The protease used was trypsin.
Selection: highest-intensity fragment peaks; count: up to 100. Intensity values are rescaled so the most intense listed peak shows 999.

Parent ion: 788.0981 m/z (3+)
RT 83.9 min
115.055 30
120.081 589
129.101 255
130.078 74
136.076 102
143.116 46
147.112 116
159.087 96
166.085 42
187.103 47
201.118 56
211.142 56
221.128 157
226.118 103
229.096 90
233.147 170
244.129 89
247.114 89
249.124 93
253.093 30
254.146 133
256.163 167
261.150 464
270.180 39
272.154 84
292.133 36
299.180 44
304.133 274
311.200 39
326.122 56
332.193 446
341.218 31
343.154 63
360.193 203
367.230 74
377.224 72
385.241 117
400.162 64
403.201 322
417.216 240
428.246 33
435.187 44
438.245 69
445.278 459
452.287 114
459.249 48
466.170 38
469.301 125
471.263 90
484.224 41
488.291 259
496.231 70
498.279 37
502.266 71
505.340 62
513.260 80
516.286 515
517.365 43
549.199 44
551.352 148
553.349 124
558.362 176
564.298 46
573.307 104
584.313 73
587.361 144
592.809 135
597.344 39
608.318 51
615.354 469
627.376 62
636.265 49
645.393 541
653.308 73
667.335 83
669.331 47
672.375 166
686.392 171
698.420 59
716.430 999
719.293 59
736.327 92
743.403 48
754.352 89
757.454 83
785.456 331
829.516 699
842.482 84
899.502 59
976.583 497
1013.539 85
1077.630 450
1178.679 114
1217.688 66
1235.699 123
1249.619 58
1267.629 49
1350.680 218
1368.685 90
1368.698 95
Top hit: VGVM(ox)LVGLGGNNGTTFLASILANK (confident)
PTMs: oxidation on M4; Formula: C104H176N28O32S; Intensity explained: 67%; Bonds covered: 20 of 23; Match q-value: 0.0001; Neutral mass: 2361.272 Da
Ions assigned: 120.081 is imm F; 129.101 is a2; 147.112 is y1; 221.128 is int TF-CO; 244.129 is y2-NH3; 247.114 is int VM(ox); 249.124 is int TF; 256.163 is b3; 270.180 is int LVG; 304.133 is int GVM(ox); 332.193 is y3; 360.193 is int VM(ox)L; 403.201 is b4; 417.216 is int GVM(ox)L; 428.246 is y4-NH3; 445.278 is y4; 452.287 is b5-CH4SO; 488.291 is a5; 498.279 is b5-H2O; 516.286 is b5; 551.352 is b6-CH4SO; 558.362 is y5; 587.361 is a6; 597.344 is b6-H2O; 615.354 is b6; 645.393 is y6; 672.375 is b7; 698.420 is y7-H2O; 716.430 is y7; 785.456 is b8; 829.516 is y8; 842.482 is b9; 899.502 is b10; 976.583 is y9; 1013.539 is b11; 1077.630 is y10; 1178.679 is y11; 1217.688 is y12-H2O; 1235.699 is y12; 1368.698 is b15-H2O